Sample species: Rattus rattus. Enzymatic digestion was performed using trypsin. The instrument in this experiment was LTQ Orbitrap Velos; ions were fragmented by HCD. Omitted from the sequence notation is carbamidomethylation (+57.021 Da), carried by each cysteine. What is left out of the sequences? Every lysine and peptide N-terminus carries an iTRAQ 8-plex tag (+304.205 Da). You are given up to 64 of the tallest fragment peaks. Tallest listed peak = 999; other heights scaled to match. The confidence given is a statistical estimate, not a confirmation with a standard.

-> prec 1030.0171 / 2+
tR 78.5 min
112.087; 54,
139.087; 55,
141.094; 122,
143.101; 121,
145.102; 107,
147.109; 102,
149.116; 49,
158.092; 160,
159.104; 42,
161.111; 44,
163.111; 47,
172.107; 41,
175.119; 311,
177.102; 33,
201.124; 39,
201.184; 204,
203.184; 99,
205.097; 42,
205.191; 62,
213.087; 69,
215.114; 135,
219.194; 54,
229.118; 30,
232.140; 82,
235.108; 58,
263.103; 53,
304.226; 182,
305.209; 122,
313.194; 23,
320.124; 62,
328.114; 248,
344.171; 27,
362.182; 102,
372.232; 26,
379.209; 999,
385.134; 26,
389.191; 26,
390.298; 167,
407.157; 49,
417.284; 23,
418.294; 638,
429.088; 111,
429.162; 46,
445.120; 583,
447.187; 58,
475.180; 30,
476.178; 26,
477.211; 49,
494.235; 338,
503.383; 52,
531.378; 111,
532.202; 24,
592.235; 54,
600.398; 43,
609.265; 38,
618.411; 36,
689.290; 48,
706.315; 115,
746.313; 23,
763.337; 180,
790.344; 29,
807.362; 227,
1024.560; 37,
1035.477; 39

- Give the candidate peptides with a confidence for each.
  LLSSGFDIDTPDDFGR - very strong

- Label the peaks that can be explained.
  112.09 → immonium R-NH3
158.09 → y(1)-NH3
175.12 → y(1)
177.10 → int(GF-CO)
201.12 → int(LS)
205.10 → int(GF)
213.09 → int(PD)
215.11 → y(2)-NH3
229.12 → int(DI)
232.14 → y(2)
235.11 → int(FD-CO)
263.10 → int(FD)
305.21 → intact tag
320.12 → int(GFD)
328.11 → int(PDD)
362.18 → y(3)-NH3
379.21 → y(3)
390.30 → a(1)
407.16 → int(SGFD)
418.29 → b(1)
429.16 → int(DTPD)
475.18 → int(PDDF)
477.21 → y(4)-NH3
494.24 → y(4)
503.38 → a(2)
531.38 → b(2)
532.20 → int(PDDFG)
592.24 → y(5)-NH3
600.40 → b(3)-H2O
609.27 → y(5)
618.41 → b(3)
689.29 → y(6)-NH3
706.32 → y(6)
790.34 → y(7)-NH3
807.36 → y(7)
1024.56 → b(7)
1035.48 → y(9)

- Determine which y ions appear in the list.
  y1, y2, y3, y4, y5, y6, y7 and y9.

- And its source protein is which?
  Ankyrin repeat domain 28 (Ankrd28, A0A8I6APS9, Rattus norvegicus), residues 416 to 431.

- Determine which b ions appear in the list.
  b1, b2, b3 and b7.